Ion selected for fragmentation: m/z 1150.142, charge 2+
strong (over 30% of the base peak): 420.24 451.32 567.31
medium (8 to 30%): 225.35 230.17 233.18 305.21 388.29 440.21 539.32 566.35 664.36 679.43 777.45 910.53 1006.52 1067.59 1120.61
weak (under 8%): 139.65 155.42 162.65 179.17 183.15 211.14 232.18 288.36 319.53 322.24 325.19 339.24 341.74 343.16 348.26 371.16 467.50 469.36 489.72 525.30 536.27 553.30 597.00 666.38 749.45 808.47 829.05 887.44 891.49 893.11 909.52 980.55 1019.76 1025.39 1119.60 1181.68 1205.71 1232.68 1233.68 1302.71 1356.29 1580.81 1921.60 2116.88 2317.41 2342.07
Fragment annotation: y1 +K[TMTpro] (451.32); y2 +D (566.35); y3 +L (679.43); y4 +E (808.47); y5 +T (909.52); y6 +A (980.55); y7 +S (1067.59); b1 +[TMTpro]-D (420.24); b2 +F (567.31); b3 +P (664.36); b4 +L (777.45); b5 +N (891.49); b6 +D (1006.52); b7 +L (1119.60); b8 +L (1232.68); a2 (539.32); a4 (749.45); internal PL-CO (183.15); internal PL (211.14); internal PLN (325.19); internal LND (343.16); internal PLND (440.21); internal PLNDL (553.30); internal PLNDLL (666.38); whole tag (305.21); b8 M+1 (1233.68)
Best match: [TMTpro]-DFPLNDLLSATELDK[TMTpro] (0.99)
Modifications: a TMTpro tag on the N-terminus and a TMTpro tag on K15
Backbone bonds with an ion: 14 of 14
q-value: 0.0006
Order not fixed by the main ion series: none

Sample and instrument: The sample is from Rattus norvegicus. Sample conditions: material: whole brain. Digestion was done with trypsin. Instrument: Orbitrap Fusion, HCD.